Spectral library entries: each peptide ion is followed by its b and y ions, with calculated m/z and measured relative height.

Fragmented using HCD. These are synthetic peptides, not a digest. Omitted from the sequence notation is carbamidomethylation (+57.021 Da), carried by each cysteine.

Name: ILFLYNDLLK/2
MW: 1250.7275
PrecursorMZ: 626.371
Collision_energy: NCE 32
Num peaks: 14
147.113 4 y1
227.175 64 b2
260.197 6 y2
373.281 8 y3
374.244 16 b3
439.753 1 y7^2
487.328 1 b4
488.308 7 y4
513.287 2 y8^2
602.351 15 y5
765.414 68 y6
878.498 49 y7
1025.567 100 y8
1138.651 16 y9

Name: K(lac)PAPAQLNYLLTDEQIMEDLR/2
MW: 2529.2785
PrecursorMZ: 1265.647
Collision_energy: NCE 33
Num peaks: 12
175.119 37 y1
288.203 78 y2
298.176 31 b2
369.213 100 b3
663.313 24 y5
665.362 15 b6
904.456 18 y7
1033.498 24 y8
1249.573 49 y10
1362.657 49 y11
1475.741 25 y12
1752.847 22 y14

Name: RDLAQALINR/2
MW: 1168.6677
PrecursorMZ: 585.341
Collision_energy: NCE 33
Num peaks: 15
175.119 100 y1
272.135 56 b2
289.162 11 y2
292.661 7 b5^2
328.180 8 b6^2
385.219 7 b3
584.315 9 b5
586.367 11 y5
655.352 34 b6
768.436 34 b7
785.463 22 y7
881.520 23 b8
898.547 45 y8
995.563 39 b9
1013.574 42 y9

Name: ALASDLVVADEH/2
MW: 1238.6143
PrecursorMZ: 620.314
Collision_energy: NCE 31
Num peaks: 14
156.077 94 y1
185.128 100 b2
256.166 24 b3
285.119 21 y2
343.198 5 b4
400.146 29 y3
458.225 16 b5
471.183 66 y4
570.252 81 y5
669.320 56 y6
782.404 25 y7
897.431 22 y8
984.463 41 y9
1055.500 53 y10

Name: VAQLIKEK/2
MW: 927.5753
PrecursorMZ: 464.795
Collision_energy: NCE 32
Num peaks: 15
147.113 20 y1
171.113 70 b2
276.155 27 y2
299.171 47 b3
315.713 1 y5^2
379.742 32 y6^2
404.250 61 y3
412.255 15 b4
415.261 83 y7^2
517.334 66 y4
525.340 4 b5
630.419 100 y5
758.477 74 y6
782.477 5 b7
829.514 78 y7

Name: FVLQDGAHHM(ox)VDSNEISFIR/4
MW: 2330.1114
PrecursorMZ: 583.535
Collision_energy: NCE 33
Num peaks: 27
175.119 17 y1
218.139 1 y3^2
247.144 20 b2
261.655 1 y4^2
288.203 12 y2
318.197 1 y5^2
360.228 2 b3
435.271 13 y3
488.287 1 b4
522.303 100 y4
576.766 3 b10^2
603.314 2 b5
626.301 3 b11^2
635.388 20 y5
683.814 5 b12^2
727.330 3 b13^2
764.430 7 y6
784.352 14 b14^2
848.873 13 b15^2
868.431 1 b8
878.473 1 y7
922.423 1 y16^2
965.505 1 y8
1005.490 2 b9
1080.532 1 y9
1152.526 1 b10
1251.594 1 b11

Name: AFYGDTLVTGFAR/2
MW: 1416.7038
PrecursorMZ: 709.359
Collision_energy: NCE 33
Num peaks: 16
175.119 31 y1
219.113 30 b2
246.156 8 y2
382.176 3 b3
393.224 3 y3
439.198 1 b4
450.246 23 y4
551.294 54 y5
650.362 65 y6
763.446 35 y7
864.494 47 y8
979.521 32 y9
1025.494 2 b10
1036.542 100 y10
1199.605 64 y11
1243.599 2 b12

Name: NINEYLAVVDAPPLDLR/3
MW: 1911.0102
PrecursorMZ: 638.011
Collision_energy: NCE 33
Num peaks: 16
175.119 29 y1
228.134 16 b2
288.203 61 y2
307.187 7 y5^2
355.713 39 y6^2
471.220 13 b4
613.367 38 y5
634.283 12 b5
710.420 100 y6
747.367 9 b6
781.457 44 y7
818.404 28 b7
896.484 46 y8
917.473 10 b8
995.552 16 y9
1094.620 4 y10